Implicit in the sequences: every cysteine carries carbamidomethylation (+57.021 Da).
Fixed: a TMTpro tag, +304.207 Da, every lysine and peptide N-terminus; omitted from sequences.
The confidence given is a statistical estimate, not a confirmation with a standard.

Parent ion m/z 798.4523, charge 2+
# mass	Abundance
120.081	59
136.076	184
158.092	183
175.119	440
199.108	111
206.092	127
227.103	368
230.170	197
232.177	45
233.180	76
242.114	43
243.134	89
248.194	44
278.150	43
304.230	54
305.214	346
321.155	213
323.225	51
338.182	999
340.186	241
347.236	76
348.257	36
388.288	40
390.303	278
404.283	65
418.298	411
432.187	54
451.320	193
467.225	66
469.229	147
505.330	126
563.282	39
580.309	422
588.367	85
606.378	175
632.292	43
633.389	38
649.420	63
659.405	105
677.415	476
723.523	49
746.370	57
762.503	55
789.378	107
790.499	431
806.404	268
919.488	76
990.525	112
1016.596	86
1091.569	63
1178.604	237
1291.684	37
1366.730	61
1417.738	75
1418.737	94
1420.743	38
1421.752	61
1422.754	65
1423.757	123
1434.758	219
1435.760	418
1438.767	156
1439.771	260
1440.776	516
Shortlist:
1. LSTALPEIEYR [99%]
Modified residues: only the fixed ones
Elemental formula: C66[13C]7H119N15[15N]2O22
Mass error: +0.6 ppm
Bond coverage: 9 of 10
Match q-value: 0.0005
Organism: Rattus norvegicus
Order not fixed by the main ion series: P6-E7
Matched peaks: Imm-Y 136.076; y1-NH3 158.092; y1 175.119; internal PE-CO 199.108; internal PE 227.103; internal EI 243.134; cleaved tag 305.214; y2-NH3 321.155; y2 338.182; internal LPE 340.186; a1 390.303; b1 418.298; y3 467.225; internal PEIE 469.229; b2 505.330; y4-NH3 563.282; y4 580.309; b3-H2O 588.367; b3 606.378; internal PEIEY 632.292; a4 649.420; b4-H2O 659.405; b4 677.415; a5 762.503; y6-NH3 789.378; b5 790.499; y6 806.404; y7 919.488; y8 990.525; b7 1016.596; y9 1091.569; y10 1178.604

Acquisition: Organism: Rattus norvegicus. Recorded for this sample: material: whole brain. The enzyme used for digestion was trypsin. How were the spectra acquired? On Orbitrap Fusion, using HCD.